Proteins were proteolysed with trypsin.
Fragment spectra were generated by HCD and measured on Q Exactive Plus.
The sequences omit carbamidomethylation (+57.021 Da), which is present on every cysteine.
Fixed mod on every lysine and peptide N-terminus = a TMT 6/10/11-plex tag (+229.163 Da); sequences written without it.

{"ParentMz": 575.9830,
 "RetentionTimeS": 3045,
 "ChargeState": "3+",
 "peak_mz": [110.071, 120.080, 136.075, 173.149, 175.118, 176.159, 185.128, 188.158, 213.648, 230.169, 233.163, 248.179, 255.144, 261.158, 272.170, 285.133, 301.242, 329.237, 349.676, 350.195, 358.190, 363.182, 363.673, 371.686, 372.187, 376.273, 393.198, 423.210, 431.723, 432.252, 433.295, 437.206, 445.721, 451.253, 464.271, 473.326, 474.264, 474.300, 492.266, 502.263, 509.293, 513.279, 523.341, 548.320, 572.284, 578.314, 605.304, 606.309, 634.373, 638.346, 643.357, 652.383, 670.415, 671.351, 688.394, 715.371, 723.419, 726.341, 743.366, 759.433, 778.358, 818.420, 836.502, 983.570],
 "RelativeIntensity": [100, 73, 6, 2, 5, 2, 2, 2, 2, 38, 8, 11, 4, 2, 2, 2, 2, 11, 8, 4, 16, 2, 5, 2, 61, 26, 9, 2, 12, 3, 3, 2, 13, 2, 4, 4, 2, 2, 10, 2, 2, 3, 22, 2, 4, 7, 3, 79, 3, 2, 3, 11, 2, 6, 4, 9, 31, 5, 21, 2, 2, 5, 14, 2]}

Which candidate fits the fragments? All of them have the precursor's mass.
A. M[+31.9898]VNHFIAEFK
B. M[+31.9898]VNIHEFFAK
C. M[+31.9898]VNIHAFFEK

A: M[+31.9898]VNHFIAEFK. b and y ions that find a matching peak: 13 for A, 4 for B and 5 for C.

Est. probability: 90%
Interpreted peaks:
m/z 110.071: imm H
m/z 606.309: b3
m/z 120.080: imm F
m/z 372.187: b4++
m/z 230.169: tag ion
m/z 723.419: y4
m/z 376.273: y1
m/z 523.341: y2
m/z 743.366: b4
m/z 836.502: y5
m/z 445.721: b5++
m/z 652.383: y3
m/z 492.266: b2
m/z 715.371: a4
m/z 393.198: b1
m/z 233.163: int. FI-CO
m/z 578.314: a3
m/z 726.341: b4-NH3
m/z 363.673: b4-NH3++
m/z 464.271: a2
m/z 634.373: y3-H2O
m/z 502.263: b6++
m/z 261.158: int. FI
m/z 983.570: y6
m/z 185.128: int. IA
m/z 437.206: b5-NH3++
m/z 363.182: b4-H2O++
m/z 285.133: int. HF